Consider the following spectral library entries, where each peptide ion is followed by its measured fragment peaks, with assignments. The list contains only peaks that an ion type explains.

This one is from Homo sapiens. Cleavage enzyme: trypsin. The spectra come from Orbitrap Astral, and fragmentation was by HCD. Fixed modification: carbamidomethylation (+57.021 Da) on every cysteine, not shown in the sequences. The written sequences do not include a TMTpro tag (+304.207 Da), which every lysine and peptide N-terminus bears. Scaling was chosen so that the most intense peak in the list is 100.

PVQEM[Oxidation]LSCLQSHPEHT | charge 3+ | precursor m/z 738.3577
110.07	61	immonium H
257.12	28	y2
305.22	22	whole tag
386.17	10	y3
473.34	12	a2
483.22	35	y4
501.34	100	b2
602.27	18	y5-H2O
629.40	19	b3
732.68	31	precursor-NH3+++
758.44	13	b4
841.47	30	b5-CH4SO
948.45	20	y8
1108.49	16	y9
1177.49	15	y10-H2O
Match probability: 99%

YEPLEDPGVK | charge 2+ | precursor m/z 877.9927
227.10	7	EP internal
305.21	12	whole tag
401.24	5	y5-H2O++
440.29	8	a1
451.32	59	y1
455.21	5	PLED internal
468.27	21	b1
550.39	10	y2
597.32	53	b2
607.41	13	y3
704.46	100	y4
819.49	12	y5
936.50	19	b5
1051.53	32	b6
Match probability: 99%

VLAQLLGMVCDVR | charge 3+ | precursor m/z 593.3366
175.12	15	y1
227.17	12	LL internal
257.16	13	y2-NH3
274.19	100	y2
305.21	15	whole tag
372.18	6	y3-NH3
404.28	28	b1
475.23	9	y8++
517.37	44	b2
532.22	9	y4-NH3
549.25	18	y4
560.41	5	a3
588.40	58	b3
648.31	31	y5
688.47	14	a4
716.46	92	b4
779.35	11	y6
829.55	24	b5
836.37	72	y7
942.63	17	b6
949.45	11	y8
Match probability: 99%

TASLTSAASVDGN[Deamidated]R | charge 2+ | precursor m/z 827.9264
112.09	5	immonium R-NH3
175.12	49	y1
288.08	6	DGN[Deamidated] internal
330.14	5	y3-NH3
347.17	100	y3
406.26	18	b1
459.29	6	b2-H2O
649.42	7	a4
677.42	10	b4
790.38	8	y8
847.49	7	b6-H2O
865.49	15	b6
877.40	9	y9
978.45	6	y10
1007.56	6	b8
1091.54	5	y11
1178.56	10	y12
1249.59	9	y13
Match probability: 98%